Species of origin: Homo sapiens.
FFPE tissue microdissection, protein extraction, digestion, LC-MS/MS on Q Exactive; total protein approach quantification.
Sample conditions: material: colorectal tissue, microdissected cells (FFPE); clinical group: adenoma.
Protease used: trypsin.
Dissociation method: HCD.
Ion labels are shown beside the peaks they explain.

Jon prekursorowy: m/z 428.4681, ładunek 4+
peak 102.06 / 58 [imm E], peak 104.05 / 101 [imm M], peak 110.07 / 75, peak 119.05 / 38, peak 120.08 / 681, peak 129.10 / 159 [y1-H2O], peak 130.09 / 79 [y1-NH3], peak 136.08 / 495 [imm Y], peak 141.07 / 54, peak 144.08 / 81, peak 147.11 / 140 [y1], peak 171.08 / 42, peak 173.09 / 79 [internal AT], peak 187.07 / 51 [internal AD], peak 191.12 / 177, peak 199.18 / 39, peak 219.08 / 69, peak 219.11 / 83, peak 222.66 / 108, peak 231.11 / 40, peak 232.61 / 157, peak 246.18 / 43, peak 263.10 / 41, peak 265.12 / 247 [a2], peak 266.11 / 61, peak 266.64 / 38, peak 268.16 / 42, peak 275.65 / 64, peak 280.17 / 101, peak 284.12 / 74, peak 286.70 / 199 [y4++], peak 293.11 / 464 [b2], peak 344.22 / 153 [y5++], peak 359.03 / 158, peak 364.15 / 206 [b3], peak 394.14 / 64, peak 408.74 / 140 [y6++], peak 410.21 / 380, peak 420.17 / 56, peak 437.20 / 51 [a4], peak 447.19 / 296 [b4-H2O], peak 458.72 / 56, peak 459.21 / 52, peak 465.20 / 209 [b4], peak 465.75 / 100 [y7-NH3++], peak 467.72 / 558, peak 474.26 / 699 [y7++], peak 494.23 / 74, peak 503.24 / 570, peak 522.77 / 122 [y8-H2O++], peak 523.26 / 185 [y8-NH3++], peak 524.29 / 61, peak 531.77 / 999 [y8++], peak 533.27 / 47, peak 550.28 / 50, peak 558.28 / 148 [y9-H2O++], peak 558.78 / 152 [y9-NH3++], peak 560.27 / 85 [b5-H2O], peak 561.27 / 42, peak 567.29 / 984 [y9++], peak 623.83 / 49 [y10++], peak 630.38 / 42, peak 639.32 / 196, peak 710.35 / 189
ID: YEATIADMEDRLRK
Posterior probability: 99%
Modified residues: none
Theoretical neutral mass: 1709.8407 Da
Precursor error: +1.5 ppm
Species: Homo sapiens